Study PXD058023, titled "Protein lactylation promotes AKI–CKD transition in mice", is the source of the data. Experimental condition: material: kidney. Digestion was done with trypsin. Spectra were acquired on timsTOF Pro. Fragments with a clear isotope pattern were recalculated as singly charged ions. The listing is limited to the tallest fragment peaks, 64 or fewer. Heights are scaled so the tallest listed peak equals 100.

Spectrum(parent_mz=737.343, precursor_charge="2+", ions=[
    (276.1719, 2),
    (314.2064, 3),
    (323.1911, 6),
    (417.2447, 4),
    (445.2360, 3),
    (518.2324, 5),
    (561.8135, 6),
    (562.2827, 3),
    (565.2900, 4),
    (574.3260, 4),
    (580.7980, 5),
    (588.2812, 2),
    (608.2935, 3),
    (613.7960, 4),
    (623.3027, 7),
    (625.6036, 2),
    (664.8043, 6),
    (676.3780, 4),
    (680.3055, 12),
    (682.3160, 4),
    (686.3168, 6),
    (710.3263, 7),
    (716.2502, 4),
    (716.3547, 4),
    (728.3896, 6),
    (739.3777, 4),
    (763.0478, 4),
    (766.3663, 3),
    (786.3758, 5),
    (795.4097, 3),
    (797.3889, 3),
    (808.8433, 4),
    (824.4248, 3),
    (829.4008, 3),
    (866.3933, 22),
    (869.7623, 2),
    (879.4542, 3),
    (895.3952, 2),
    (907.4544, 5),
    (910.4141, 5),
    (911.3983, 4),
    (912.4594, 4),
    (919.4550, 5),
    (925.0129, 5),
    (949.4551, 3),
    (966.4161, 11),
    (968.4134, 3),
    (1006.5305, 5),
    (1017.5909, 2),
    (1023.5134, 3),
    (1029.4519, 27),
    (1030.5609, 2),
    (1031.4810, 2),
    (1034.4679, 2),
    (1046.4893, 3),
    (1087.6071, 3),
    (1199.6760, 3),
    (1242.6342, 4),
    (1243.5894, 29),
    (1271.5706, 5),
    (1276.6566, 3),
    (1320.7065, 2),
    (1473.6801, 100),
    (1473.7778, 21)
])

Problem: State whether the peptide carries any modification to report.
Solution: Modified: yes (hydroxyisobutyrylation on K3).

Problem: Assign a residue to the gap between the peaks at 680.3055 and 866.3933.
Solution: Measured gap 186.0878 versus residue mass 186.0793: a match to tryptophan (W).

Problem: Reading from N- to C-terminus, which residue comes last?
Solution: R = arginine.

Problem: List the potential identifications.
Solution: TEK(hib)YWDGWFR (probable, 90%)

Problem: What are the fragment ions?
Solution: 1473.6801 -> p, 1243.5894 -> y8, 1029.4519 -> y7, 866.3933 -> y6, 680.3055 -> y5, 966.4161 -> b7, 613.7960 -> y8-NH3++, 565.2900 -> y4, 445.2360 -> b3, 608.2935 -> b4

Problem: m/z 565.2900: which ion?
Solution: Peak m/z 565.2900 -> y4: the last 4 residues (GWFR), charge 1+.

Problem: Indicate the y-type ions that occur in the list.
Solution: y4, y5, y6, y7 and y8.